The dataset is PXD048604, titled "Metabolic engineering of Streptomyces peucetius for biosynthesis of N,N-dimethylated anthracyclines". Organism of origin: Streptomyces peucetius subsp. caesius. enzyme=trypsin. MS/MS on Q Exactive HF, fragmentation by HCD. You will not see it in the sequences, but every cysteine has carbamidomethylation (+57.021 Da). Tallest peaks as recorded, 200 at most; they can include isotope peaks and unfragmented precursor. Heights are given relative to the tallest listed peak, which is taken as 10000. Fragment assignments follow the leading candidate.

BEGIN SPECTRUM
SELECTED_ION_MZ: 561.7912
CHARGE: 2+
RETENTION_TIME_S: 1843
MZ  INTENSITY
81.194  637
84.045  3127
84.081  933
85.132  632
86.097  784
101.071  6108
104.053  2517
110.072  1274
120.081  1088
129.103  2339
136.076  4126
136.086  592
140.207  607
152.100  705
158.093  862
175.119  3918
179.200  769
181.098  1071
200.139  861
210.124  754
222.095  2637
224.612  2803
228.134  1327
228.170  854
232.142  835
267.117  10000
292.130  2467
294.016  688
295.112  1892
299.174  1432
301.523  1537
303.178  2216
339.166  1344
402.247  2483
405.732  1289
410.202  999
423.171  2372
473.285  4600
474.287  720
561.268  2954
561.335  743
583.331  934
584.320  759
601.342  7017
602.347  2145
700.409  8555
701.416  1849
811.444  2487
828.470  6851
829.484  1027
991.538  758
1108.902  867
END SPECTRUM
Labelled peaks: 175.119 [y(1) +R], 232.142 [y(2) +G], 303.178 [y(3) +A], 402.247 [y(4) +V], 473.285 [y(5) +A], 601.342 [y(6) +Q], 700.409 [y(7) +V], 828.470 [y(8) +Q], 991.538 [y(9) +Y], 295.112 [b(2) +MY], 423.171 [b(3) +Q], 158.093 [y(1)-NH3], 584.320 [y(6)-NH3], 811.444 [y(8)-NH3], 267.117 [a(2)], 200.139 [internal-QV-CO], 228.134 [internal-QV], 292.130 [internal-YQ], 299.174 [internal-VQA], 84.045 [immonium Q-NH3], 101.071 [immonium Q], 104.053 [immonium M], 136.076 [immonium Y], 474.287 [y(5) isotope], 602.347 [y(6) isotope], 701.416 [y(7) isotope]
Best candidate: MYQVQAVAGR
ID confidence: 99%
Calculated mass: 1121.5652 Da; Precursor mass error: +2.4 ppm; Intensity explained: 73%; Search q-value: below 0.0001; Protein match: Lipid II isoglutaminyl synthase (glutamine-hydrolyzing) subunit MurT (murT, A0ABY6I485); Residues: 280-289; Species: Streptomyces peucetius